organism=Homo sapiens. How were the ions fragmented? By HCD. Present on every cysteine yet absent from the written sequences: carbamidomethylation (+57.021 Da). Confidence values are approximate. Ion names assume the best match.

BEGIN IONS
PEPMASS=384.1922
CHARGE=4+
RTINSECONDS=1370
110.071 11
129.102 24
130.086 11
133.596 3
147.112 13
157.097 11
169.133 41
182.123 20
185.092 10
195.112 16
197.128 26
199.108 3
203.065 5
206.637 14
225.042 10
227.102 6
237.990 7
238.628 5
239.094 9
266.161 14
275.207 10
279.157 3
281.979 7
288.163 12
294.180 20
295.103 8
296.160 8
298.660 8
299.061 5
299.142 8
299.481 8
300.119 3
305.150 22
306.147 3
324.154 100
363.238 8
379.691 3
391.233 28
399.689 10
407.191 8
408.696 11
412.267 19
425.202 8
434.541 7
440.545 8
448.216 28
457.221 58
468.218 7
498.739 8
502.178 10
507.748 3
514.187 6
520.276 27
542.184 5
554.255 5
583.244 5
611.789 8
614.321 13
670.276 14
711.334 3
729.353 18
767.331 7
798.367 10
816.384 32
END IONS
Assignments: imm. H 110.07; y1-H2O 129.10; y1-NH3 130.09; y1 147.11; int. PS-CO 157.10; a2 169.13; int. PS 185.09; int. PP 195.11; b2 197.13; int. TP 199.11; int. SD 203.07; y3++ 206.64; int. PE 227.10; int. HK 266.16; y2 275.21; b3 294.18; y5-H2O++ 298.66; int. PSD 300.12; y8+++ 305.15; int. PPE-H2O 306.15; int. PPE 324.15; a4 363.24; prec-H2O++++ 379.69; b4 391.23; y7-H2O++ 399.69; y7++ 408.70; y3 412.27; int. PPET 425.20; y8-H2O++ 448.22; y8++ 457.22; int. SDHK 468.22; y9-H2O++ 498.74; int. PSDSD 502.18; y9++ 507.75; b5 520.28; y11-H2O++ 611.79; y5 614.32; y6-H2O 711.33; y6 729.35; y7-H2O 798.37; y7 816.38
Leading candidate: PVPPETPSDSDHKK
Reliability: 99%
Modifications: none; Theoretical neutral mass: 1532.7471 Da; Precursor mass error: -4.8 ppm; Species: Homo sapiens; Neutral mass: 1532.740 Da